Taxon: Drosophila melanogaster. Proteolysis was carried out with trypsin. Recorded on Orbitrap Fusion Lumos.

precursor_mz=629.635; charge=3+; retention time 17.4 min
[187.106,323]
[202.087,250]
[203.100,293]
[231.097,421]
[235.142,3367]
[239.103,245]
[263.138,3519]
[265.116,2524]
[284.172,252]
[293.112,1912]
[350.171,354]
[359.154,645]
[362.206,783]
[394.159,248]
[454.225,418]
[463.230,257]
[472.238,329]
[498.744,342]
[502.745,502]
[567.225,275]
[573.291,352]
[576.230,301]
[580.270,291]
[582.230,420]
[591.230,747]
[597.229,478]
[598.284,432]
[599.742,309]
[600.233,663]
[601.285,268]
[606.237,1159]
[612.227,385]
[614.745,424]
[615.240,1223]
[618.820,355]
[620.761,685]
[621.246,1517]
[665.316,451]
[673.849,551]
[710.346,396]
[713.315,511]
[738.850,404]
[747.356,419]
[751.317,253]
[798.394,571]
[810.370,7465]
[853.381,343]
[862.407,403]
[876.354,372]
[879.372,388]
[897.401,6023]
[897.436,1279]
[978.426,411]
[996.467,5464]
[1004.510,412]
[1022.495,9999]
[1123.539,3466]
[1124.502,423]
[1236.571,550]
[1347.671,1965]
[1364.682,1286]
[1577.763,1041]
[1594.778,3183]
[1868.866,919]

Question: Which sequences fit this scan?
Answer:
1. YETEQLTPSQSHTTHK, 99%

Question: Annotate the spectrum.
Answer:
- 284.172: y2
- 710.346: y6
- 463.230: y8²⁺
- 1022.495: y9
- 1123.539: y10
- 618.820: y11²⁺
- 1364.682: y12
- 747.356: y13²⁺
- 1594.778: y14
- 862.407: y15²⁺
- 293.112: b2
- 394.159: b3
- 454.225: y8-H2O²⁺
- 1004.510: y9-H2O
- 502.745: y9-H2O²⁺
- 1347.671: y12-NH3
- 673.849: y12-H2O²⁺
- 738.850: y13-NH3²⁺
- 1577.763: y14-NH3
- 265.116: a2
- 359.154: int TEQ
- 472.238: int TEQL
Probable second peptide in the scan: VYVSPDAGDAHK, 2+, precursor 629.81. Ions: b2 263.138, b3 362.206, y7 713.315, y8 810.370, y9 897.401, y10 996.467